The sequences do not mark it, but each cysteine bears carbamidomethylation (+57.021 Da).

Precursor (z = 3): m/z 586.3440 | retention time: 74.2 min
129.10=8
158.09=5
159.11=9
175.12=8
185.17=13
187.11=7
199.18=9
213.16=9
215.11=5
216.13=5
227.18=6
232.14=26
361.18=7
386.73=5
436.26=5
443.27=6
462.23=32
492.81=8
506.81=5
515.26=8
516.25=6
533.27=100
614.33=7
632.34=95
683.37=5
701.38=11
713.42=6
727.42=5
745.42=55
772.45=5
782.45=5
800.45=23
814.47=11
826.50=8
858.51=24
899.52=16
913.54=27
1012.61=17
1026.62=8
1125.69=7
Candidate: VSKEKEVVLLVATEGR
How sure: 0.99
Formula: C77H137N21O25; Error: +0.4 ppm; Cleavages seen: 11 of 15; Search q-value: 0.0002; Taxon: Homo sapiens; Measured neutral mass: 1756.010 Da; Stretches of unproven order: V1-S2, K3-E6
Fragment assignments:
175.12	y1
232.14	y2
361.18	y3
462.23	y4
533.27	y5
632.34	y6
745.42	y7
858.51	y8
187.11	b2
701.38	b6
800.45	b7
899.52	b8
1012.61	b9
506.81	b9^2
1125.69	b10
158.09	y1-NH3
215.11	y2-NH3
515.26	y5-H2O
516.25	y5-NH3
727.42	y7-H2O
683.37	b6-H2O
782.45	b7-H2O
159.11	a2
772.45	a7
185.17	internal VL-CO
199.18	internal LL-CO
213.16	internal VL
216.13	internal SK
227.18	internal LL

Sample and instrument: The sample was sourced from Homo sapiens. Sample conditions: material: cartilage; clinical group: osteoarthritis. Proteins were subjected to digestion with trypsin. Tandem mass spectra were obtained on Q Exactive by means of HCD fragmentation.